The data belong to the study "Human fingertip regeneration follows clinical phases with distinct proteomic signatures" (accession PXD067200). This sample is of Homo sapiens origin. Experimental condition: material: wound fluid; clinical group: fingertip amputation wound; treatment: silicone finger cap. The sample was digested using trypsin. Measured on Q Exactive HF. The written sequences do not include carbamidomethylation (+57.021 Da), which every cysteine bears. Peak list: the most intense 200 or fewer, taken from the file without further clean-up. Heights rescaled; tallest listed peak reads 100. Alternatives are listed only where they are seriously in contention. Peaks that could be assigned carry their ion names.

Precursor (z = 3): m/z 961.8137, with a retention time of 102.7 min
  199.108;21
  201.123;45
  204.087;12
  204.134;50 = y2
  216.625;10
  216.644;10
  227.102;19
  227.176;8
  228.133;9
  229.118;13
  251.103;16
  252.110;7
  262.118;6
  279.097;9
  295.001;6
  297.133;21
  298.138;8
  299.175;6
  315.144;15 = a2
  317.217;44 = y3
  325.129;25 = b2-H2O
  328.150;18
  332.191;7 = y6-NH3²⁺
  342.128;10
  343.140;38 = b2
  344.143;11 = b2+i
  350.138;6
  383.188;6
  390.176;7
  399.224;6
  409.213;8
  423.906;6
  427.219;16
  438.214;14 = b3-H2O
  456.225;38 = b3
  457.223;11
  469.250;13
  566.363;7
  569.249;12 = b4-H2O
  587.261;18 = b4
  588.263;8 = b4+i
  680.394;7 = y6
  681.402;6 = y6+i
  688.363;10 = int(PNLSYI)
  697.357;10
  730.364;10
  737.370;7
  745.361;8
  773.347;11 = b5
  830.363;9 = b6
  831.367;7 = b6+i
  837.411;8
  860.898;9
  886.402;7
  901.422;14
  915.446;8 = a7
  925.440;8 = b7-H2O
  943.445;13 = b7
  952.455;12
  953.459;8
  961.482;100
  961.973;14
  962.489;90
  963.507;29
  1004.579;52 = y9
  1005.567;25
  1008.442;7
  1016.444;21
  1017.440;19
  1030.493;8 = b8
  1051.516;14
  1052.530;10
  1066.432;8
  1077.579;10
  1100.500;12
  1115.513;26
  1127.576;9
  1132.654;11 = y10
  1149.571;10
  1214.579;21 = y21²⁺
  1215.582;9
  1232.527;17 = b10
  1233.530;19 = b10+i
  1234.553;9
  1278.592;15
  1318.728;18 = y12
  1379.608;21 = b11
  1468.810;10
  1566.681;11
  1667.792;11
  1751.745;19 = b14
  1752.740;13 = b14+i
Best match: [Acetyl]-HYLMWGLSSDFWGEKPNLSYIIGK
Probability: 75%
Other contenders: something else, 25%
Observed mass: 2882.419 Da